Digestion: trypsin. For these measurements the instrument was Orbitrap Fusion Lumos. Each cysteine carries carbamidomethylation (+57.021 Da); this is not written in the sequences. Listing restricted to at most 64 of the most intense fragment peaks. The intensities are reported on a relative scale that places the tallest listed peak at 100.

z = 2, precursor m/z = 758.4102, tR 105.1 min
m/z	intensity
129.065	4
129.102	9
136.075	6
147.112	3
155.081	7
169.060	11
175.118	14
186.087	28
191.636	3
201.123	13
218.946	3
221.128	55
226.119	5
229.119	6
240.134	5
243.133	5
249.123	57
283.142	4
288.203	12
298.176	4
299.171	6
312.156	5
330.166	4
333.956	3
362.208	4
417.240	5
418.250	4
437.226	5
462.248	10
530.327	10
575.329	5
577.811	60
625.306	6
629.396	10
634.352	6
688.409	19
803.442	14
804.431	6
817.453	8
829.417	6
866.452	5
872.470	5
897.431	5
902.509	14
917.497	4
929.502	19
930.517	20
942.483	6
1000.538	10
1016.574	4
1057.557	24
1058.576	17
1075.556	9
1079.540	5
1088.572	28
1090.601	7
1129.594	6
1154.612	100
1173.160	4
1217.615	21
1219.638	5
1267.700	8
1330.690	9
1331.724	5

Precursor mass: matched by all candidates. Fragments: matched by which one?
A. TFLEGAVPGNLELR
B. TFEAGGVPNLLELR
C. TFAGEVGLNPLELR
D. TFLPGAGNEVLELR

TFLPGAGNEVLELR, labeled D.

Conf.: 99%
Fragment annotation: GA internal = 129.07, PG internal = 155.08, y1 = 175.12, GAG internal = 186.09, EV-CO internal = 201.12, a2 = 221.13, PGA internal = 226.12, EV internal = 229.12, LE internal = 243.13, b2 = 249.12, y2 = 288.20, b3 = 362.21, y3 = 417.24, y4 = 530.33, y11^2 = 577.81, y5 = 629.40, y12^2 = 634.35, y8 = 929.50, y9 = 1000.54, y10 = 1057.56, y11 = 1154.61, y12 = 1267.70